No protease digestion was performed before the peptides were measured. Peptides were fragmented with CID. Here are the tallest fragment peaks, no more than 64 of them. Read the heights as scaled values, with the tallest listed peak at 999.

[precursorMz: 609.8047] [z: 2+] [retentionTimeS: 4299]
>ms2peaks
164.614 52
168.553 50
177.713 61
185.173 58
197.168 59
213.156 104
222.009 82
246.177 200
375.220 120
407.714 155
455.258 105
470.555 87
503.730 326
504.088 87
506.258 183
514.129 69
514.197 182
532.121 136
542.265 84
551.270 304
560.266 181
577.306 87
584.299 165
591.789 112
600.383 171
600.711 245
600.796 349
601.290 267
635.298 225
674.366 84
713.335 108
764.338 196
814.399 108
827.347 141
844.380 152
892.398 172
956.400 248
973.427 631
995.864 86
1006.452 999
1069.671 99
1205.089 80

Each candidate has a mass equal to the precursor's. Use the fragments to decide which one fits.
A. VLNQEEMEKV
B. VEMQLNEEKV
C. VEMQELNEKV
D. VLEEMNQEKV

Answer: A
For the b and y ions, the match counts are 16 for A, 7 for B, 6 for C and 9 for D.

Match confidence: 99%
Ions assigned: 246.177: y2, 375.220: y3, 506.258: y4, 635.298: y5, 764.338: y6, 892.398: y7, 1006.452: y8, 503.730: y8^2+, 560.266: y9^2+, 213.156: b2, 455.258: b4, 584.299: b5, 713.335: b6, 844.380: b7, 973.427: b8, 551.270: b9^2+, 827.347: b7-NH3, 956.400: b8-NH3, 542.265: b9-H2O^2+, 600.796: precursor-H2O^2+, 601.290: precursor-NH3^2+